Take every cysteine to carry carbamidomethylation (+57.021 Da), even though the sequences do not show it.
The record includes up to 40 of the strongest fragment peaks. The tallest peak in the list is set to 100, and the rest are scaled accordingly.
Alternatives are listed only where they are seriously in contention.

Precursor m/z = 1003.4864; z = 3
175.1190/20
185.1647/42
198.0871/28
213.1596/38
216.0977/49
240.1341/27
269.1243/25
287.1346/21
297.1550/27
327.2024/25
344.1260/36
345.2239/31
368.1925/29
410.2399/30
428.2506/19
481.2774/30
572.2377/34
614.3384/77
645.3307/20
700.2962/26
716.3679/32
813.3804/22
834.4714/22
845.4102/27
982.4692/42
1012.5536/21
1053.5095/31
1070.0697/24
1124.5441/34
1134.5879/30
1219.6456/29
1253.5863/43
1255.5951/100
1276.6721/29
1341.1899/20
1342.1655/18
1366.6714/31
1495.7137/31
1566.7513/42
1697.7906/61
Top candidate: IVNTAPMDLDQIMAEIEAAHEAGQDVAR
Match confidence: 0.99
Mods: none; Theoretical neutral mass: 3007.4379 Da; Precursor mass error: -0.2 ppm; Cleavages seen: 17 of 27; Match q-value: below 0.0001; Protein's organism: Ruegeria pomeroyi; Observed mass: 3007.437 Da; Order not fixed by the main ion series: I1-V2, P6-I12, G23-D25, V26-A27
Fragment assignments: 1255.60 y23(2+), 1697.79 y16, 216.10 internal-NT, 1253.59 y12, 982.47 y9, 1566.75 y15, 185.16 a2, 213.16 b2, 344.13 internal-PMD, 572.24 internal-PMDLD, 1124.54 y11, 716.37 y7, 345.22 y3, 1053.51 y10, 1495.71 y14, 1366.67 y13, 410.24 b4-18, 481.28 b5-18, 198.09 internal-NT-18, 845.41 y8, 700.30 internal-PMDLDQ, 327.20 b3, 269.12 internal-NTA-18, 287.13 internal-NTA, 175.12 y1, 645.33 y6, 428.25 b4

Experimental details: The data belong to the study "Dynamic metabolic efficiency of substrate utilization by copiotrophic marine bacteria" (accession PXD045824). Species in the dataset: Alteromonas macleodii and Ruegeria pomeroyi DSS-3. Sample conditions: strain: DSS-3; material: cells; medium: acetate. Digest: trypsin. Mass spectrometer: Orbitrap Fusion.